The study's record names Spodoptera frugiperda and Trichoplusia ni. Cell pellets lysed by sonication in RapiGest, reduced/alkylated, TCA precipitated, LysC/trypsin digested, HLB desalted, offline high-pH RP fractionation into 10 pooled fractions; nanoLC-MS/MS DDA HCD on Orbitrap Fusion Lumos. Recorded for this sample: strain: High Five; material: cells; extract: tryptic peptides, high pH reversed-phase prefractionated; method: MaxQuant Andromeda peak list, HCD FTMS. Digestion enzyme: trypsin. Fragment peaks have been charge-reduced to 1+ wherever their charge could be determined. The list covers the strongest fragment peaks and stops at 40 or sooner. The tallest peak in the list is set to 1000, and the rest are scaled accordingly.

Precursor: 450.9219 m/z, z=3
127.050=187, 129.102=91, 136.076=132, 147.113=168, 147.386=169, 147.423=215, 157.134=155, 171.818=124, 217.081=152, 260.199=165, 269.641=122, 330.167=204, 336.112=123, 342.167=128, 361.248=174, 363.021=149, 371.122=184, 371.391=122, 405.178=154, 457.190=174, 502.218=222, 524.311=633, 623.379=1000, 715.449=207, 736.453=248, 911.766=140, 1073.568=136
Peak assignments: y1 +K 147.113; y2 +L 260.199; y3 +T 361.248; y4 +Y 524.311; y5 +V 623.379; b5 502.218; y1-H2O 129.102; b4-H2O 371.122; b10-H2O 1073.568; int TDL 330.167; imm. Y 136.076
Candidate: GDTDLLLVYTLK (0.99)
Calculated monoisotopic mass: 1349.7442 Da
Error: -0.3 ppm
Cleavages seen: 6 of 11
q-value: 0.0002
Measured neutral mass: 1349.744 Da